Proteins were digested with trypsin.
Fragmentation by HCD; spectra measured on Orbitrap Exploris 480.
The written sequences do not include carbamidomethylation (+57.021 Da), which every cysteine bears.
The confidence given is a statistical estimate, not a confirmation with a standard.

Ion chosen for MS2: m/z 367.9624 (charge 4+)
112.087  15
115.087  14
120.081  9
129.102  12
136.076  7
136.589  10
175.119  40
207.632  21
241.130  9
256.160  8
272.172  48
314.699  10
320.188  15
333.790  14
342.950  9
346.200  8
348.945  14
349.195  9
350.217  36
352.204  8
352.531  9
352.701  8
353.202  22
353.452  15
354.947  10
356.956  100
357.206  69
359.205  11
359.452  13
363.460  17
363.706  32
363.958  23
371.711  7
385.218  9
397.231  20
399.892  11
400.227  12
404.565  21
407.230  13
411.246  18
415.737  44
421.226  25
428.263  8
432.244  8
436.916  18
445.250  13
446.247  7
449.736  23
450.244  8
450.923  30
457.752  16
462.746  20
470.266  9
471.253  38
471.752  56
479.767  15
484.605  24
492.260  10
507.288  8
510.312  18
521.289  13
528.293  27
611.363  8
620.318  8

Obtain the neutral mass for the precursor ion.
1467.820 Da, from (m/z − 1.00728) × 4.

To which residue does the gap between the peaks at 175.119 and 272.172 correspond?
Here the gap is 97.053, a match for proline (P) with its residue mass of 97.053.

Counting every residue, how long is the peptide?
Its length is 12 residues.

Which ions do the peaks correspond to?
{"y1 +R": 175.119, "y2 +P": 272.172, "y2++": 136.589, "y5++ +TVR": 314.699, "y6++ +A": 350.217, "y7++ +M": 415.737, "y8++ +Q": 479.767, "y9++ +P": 528.293, "y9+++": 352.531, "y10+++ +R": 404.565, "b3++ +TRR": 207.632, "b4++ +P": 256.160, "b5++ +Q": 320.188, "b7++ +MA": 421.226, "b8++ +T": 471.752, "b9++ +V": 521.289, "b10+++ +R": 399.892, "b11+++ +P": 432.244, "y3-NH3": 411.246, "y4-NH3": 510.312, "y5-NH3": 611.363, "y8-NH3++": 471.253, "b2-NH3": 241.130, "b3-NH3": 397.231, "b8-H2O++": 462.746, "precursor-H2O++++": 363.460, "precursor-NH3++++": 363.706, "int. ATVR": 428.263, "imm. R-NH3": 112.087, "precursor-NH3++++ isotope": 363.958, "b10+++ isotope": 400.227}

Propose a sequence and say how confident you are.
{"TRRPQMATVRPR": 0.99}

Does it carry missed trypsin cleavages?
1, on the C-terminal side of R2.

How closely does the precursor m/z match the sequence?
The m/z calculates to 367.9624, so the error is 0.0 ppm.